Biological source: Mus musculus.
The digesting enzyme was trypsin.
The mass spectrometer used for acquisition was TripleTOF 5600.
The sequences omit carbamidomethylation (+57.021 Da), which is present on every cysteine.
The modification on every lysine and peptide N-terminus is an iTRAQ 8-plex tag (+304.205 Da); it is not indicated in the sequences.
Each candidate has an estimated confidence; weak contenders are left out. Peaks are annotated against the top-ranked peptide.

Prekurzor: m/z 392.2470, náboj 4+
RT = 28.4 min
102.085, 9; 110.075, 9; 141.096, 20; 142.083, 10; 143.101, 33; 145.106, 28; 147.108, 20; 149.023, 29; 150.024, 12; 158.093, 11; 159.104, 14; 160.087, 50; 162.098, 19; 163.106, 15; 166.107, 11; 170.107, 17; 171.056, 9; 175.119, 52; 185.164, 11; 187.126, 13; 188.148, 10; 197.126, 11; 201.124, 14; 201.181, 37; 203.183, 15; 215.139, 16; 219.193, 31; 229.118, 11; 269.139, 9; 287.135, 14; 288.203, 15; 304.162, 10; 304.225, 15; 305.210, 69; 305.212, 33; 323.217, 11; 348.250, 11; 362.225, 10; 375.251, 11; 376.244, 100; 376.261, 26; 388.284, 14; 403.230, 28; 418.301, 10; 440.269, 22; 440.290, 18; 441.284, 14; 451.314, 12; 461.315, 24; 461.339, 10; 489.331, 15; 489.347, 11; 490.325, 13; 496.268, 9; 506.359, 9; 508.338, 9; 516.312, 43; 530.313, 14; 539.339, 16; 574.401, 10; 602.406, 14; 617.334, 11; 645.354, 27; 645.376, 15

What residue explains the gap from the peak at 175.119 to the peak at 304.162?
The distance between the peaks is 129.043, which fits the residue mass of glutamate (E), 129.043.

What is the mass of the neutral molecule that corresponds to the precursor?
Multiplying (m/z − 1.00728) by 4 gives a neutral mass of 1564.959 Da.

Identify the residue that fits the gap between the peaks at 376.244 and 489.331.
The residue mass of leucine or isoleucine (L/I) is 113.084, which matches the gap of 113.087.

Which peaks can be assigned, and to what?
175.119 y1+ +R
304.162 y2+ +E
403.230 y3+ +V
516.312 y4+ +I
645.354 y5+ +E
539.339 y6++ +K
376.244 b1+ +A
489.331 b2+ +L
461.315 b3++ +K
158.093 y1-NH3+
287.135 y2-NH3+
348.250 a1+
461.339 a2+
305.212 whole tag

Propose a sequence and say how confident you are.
ALKEIVER
Conf.: strong
Alternative assignments: none in contention